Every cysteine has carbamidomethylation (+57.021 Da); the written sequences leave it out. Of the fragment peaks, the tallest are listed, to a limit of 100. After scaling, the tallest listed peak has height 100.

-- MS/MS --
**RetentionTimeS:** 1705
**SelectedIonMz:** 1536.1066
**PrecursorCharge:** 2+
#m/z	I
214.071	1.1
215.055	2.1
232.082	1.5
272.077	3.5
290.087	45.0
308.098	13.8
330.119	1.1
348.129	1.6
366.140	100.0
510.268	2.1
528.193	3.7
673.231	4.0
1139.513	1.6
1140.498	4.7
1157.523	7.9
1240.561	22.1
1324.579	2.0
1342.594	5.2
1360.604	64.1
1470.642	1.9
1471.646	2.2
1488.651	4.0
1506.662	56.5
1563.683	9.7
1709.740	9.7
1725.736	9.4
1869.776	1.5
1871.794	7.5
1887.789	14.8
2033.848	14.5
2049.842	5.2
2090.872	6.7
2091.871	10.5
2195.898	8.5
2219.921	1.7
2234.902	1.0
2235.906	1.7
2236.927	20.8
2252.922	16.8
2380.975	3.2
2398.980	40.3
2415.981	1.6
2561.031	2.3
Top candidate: unidentified
Measured neutral mass: 3070.199 Da

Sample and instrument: Taxon: Homo sapiens. Experimental condition: strain: U2OS; material: cells; genotype: stable HA-RelA expression; treatment: etoposide; dose: 50 µM; time: 30 min; medium: DMEM with 10% FBS; extract: anti-HA RelA immunoprecipitation, TiO2 phosphopeptide enrichment. Digested with trypsin. Instrument = Q Exactive HF; fragmentation = HCD.